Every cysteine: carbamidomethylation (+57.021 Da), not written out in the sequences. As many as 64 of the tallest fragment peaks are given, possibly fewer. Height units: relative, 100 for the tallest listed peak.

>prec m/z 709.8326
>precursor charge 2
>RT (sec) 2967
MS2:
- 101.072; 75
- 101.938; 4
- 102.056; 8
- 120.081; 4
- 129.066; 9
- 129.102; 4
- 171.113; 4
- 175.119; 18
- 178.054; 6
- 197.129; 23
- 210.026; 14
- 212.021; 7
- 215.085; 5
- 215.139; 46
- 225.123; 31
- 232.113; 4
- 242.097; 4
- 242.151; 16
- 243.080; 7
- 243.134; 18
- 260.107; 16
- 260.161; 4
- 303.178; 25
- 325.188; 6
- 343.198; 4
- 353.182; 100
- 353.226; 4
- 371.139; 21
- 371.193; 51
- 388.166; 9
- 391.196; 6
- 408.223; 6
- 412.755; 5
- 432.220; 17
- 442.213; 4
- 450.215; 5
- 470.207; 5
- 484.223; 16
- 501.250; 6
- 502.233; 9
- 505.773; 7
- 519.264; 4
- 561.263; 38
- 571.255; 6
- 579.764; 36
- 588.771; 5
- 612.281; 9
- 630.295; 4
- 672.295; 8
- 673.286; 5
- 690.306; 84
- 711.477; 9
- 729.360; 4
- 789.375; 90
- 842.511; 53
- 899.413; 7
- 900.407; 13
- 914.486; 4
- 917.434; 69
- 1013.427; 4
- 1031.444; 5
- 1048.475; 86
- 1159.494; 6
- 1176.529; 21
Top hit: ELQMQVEEEQR [very high]
Modified residues: none
Elemental formula: C57H95N17O23S
Calculated mass: 1417.6507 Da
Backbone bonds with an ion: 9 of 10
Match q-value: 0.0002
Source protein: Unc-54 (WBGene00117763, A0A2A6B7G8)
Position in protein: 1671-1681
Species: Pristionchus pacificus
Precursor neutral mass: 1417.651 Da
Annotated peaks:
175.119,y1
303.178,y2
432.220,y3
561.263,y4
690.306,y5
789.375,y6
917.434,y7
1048.475,y8
1176.529,y9
588.771,y9²⁺
243.134,b2
371.193,b3
502.233,b4
630.295,b5
729.360,b6
672.295,y5-H2O
673.286,y5-NH3
900.407,y7-NH3
450.215,y7-H2O²⁺
1031.444,y8-NH3
579.764,y9-H2O²⁺
225.123,b2-H2O
353.182,b3-H2O
484.223,b4-H2O
612.281,b5-H2O
102.056,a1
215.139,a2
343.198,a3
232.113,int(QM-CO)
242.151,int(LQ)
260.107,int(QM)
388.166,int(QMQ)
501.250,int(LQMQ)
101.072,Imm-Q

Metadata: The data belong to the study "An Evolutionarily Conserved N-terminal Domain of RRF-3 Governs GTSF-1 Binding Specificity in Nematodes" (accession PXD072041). The study covers Caenorhabditis briggsae and Pristionchus pacificus. The sample: material: whole animals (gravid adults); genotype: wild type; treatment: IgG control (rabbit IgG); time: adult; extract: immunoprecipitation. The protease used was trypsin. Instrument and fragmentation method: Q Exactive Plus, HCD.